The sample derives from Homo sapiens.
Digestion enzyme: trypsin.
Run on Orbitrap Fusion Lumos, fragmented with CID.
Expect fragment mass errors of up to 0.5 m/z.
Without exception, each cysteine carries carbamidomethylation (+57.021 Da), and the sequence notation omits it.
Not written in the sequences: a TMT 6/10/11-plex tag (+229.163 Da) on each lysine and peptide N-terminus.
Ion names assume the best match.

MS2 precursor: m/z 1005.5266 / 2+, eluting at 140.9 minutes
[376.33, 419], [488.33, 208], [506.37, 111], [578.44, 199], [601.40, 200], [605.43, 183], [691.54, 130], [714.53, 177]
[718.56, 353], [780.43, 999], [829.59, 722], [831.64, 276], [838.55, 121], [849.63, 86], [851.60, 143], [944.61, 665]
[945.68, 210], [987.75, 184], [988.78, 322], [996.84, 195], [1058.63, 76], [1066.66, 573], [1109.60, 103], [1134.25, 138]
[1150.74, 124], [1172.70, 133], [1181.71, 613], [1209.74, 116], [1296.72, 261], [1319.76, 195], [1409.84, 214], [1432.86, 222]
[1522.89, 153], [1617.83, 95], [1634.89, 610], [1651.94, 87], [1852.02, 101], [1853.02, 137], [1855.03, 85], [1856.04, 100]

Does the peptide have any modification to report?
The answer is no.

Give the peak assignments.
376.33: y1 +K
578.44: y3 +SD
691.54: y4 +I
838.55: y5 +F
1066.66: y7 +NN
1181.71: y8 +D
1296.72: y9 +D
1409.84: y10 +L
1522.89: y11 +L
1651.94: y12 +E
488.33: b2 +EE
601.40: b3 +L
714.53: b4 +L
829.59: b5 +D
944.61: b6 +D
1058.63: b7 +N
1172.70: b8 +N
1319.76: b9 +F
1432.86: b10 +I
1634.89: b12 +SD
1617.83: b12-NH3
996.84: parent-H2O²⁺
945.68: b6 13C

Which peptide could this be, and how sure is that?
- EELLDDNNFISDK (99%)

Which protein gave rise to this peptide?
Zinc finger protein 644 (ZNF644, Q9H582), residues 40 to 52.

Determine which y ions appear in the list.
y1, y3, y4, y5, y7, y8, y9, y10, y11 and y12.

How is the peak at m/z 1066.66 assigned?
Identity of m/z 1066.66: y7 - the last 7 residues (NNFISDK), charge 1+.